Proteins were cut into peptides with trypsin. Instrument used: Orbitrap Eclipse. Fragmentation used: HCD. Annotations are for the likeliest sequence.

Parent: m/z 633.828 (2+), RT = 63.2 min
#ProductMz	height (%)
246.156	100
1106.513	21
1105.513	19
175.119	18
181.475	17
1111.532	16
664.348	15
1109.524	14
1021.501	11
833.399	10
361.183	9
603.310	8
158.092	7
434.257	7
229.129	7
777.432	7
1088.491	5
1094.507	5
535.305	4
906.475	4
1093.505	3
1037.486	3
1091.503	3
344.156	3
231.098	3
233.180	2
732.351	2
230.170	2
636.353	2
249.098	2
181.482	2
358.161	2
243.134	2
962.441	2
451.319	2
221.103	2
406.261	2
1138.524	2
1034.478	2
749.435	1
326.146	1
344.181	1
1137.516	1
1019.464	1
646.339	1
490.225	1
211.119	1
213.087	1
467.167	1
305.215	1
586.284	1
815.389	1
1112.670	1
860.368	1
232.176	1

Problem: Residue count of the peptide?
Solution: Peptide length = 8 residues.

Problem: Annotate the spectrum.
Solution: 175.119 y1, 246.156 y2, 361.183 y3, 490.225 y4, 603.310 y5, 732.351 y6, 833.399 y7, 434.257 b1, 535.305 b2, 664.348 b3, 777.432 b4, 906.475 b5, 1021.501 b6, 158.092 y1-NH3, 229.129 y2-NH3, 344.156 y3-NH3, 586.284 y5-NH3, 815.389 y7-H2O, 646.339 b3-H2O, 406.261 a1, 636.353 a3, 749.435 a4, 213.087 internal TE-H2O, 231.098 internal TE, 243.134 internal EL, 344.181 internal TEL, 358.161 internal LED, 305.215 tag ion

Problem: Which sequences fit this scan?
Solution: (+304.21)-ETELEDAR
ID confidence: 99%

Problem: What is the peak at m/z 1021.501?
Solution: m/z 1021.501: b6, the first 6 residues (ETELED), charge 1+.

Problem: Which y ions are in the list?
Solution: y1, y2, y3, y4, y5, y6 and y7.